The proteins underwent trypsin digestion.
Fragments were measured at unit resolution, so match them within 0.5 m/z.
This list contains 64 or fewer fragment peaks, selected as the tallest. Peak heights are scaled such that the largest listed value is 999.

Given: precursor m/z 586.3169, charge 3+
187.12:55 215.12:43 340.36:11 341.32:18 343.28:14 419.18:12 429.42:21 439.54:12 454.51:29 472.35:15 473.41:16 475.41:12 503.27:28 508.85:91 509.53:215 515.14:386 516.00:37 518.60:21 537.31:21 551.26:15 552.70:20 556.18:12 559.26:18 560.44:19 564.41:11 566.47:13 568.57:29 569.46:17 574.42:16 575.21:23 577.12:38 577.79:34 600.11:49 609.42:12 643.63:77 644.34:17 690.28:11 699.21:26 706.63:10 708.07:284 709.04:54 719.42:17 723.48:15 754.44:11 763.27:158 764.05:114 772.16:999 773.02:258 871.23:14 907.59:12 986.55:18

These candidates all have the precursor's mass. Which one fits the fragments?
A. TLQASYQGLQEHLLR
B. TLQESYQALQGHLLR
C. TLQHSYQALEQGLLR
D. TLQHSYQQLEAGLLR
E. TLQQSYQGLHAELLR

B fits best. Count of matched b and y ions: 5 for A, 13 for B, 5 for C, 6 for D and 8 for E.

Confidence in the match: 0.99
Labelled peaks:
a2	187.12
b2	215.12
y11^3	429.42
y8^2	454.51
b9-H2O^2	508.85
y13^3	515.14
y9^2	518.60
y14^3	552.70
y10^2	600.11
y11^2	643.63
y12^2	708.07
y13-H2O^2 or y13-NH3^2	763.27
y13^2	772.16